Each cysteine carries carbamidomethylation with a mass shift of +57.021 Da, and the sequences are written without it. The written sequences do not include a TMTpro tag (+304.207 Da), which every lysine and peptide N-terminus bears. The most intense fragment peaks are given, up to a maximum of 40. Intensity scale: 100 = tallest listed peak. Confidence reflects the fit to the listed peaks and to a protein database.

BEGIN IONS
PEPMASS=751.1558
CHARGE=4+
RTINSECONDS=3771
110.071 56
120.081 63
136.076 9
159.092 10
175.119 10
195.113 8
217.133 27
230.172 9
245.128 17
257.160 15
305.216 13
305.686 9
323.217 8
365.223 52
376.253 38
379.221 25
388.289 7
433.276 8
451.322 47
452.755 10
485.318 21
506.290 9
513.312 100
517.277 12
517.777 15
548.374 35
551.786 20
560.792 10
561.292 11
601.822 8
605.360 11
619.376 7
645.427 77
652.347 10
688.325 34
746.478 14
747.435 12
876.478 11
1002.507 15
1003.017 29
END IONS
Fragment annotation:
* 451.322 = y(1)
* 548.374 = y(2)
* 645.427 = y(3)
* 323.217 = y(3)²⁺
* 746.478 = y(4)
* 376.253 = b(1)
* 513.312 = b(2)
* 257.160 = b(2)²⁺
* 305.686 = b(3)²⁺
* 379.221 = b(4)²⁺
* 452.755 = b(5)²⁺
* 517.277 = b(6)²⁺
* 560.792 = b(7)²⁺
* 551.786 = b(7)-H2O²⁺
* 485.318 = a(2)
* 195.113 = internal PP
* 217.133 = internal PF-CO
* 245.128 = internal PF
* 110.071 = immonium H
* 120.081 = immonium F
* 159.092 = immonium W
* 305.216 = intact tag
* 517.777 = b(6)²⁺ isotope
* 561.292 = b(7)²⁺ isotope
Interpretation: AHPFFESVTWENLHQQTPPK
Match probability: 0.99
Lower-ranked matches: none
Modified residues: only the fixed ones; Molecular formula: C127[13C]14H207N31[15N]4O37; Precursor mass error: +6.6 ppm; Share of listed intensity explained: 73%; Backbone bonds with an ion: 11 of 19; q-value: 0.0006; Neutral mass: 3000.594 Da; Order not fixed by the main ion series: V8-Q16

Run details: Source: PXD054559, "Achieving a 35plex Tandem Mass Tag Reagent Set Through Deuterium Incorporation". The sample was taken from Homo sapiens. Sample details: material: cells. The proteins had been digested by trypsin. Fragmentation: HCD.